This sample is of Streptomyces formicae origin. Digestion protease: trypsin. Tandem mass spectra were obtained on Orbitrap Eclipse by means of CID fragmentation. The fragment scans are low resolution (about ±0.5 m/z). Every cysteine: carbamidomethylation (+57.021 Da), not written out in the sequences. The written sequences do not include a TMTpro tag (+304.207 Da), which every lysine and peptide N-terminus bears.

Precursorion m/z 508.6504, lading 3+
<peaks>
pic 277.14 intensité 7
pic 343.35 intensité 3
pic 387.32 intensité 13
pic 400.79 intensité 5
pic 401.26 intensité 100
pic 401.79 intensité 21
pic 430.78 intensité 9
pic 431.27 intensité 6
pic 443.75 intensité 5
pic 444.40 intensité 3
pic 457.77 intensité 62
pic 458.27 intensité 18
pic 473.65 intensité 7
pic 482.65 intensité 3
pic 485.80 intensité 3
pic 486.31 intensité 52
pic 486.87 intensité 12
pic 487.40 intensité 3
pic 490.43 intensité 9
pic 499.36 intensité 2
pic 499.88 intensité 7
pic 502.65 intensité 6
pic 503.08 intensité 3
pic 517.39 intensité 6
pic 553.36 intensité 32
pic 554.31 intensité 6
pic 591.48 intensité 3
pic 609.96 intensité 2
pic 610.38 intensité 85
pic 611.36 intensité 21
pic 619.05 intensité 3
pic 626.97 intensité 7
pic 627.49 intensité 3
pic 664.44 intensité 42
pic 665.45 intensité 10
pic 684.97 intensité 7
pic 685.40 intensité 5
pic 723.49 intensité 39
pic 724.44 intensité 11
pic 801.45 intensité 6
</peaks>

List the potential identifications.
  IVFHLGPLAPR (99%)

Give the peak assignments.
343.35 y(3), 553.36 y(5), 277.14 y(5)++, 610.38 y(6), 723.49 y(7), 430.78 y(8)++, 517.39 b(2), 664.44 b(3), 801.45 b(4), 401.26 b(4)++, 457.77 b(5)++, 486.31 b(6)++, 591.48 b(8)++, 626.97 b(9)++, 499.36 b(2)-H2O, 554.31 y(5) M+1, 611.36 y(6) M+1, 665.45 b(3) M+1, 724.44 y(7) M+1

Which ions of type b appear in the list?
b2, b3, b4, b5, b6, b8 and b9.

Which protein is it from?
Cupin (Cyclase/monooxygenase) (KY5_6670c, A0A291QJF4), residues 107 to 117.

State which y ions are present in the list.
y3, y5, y6, y7 and y8.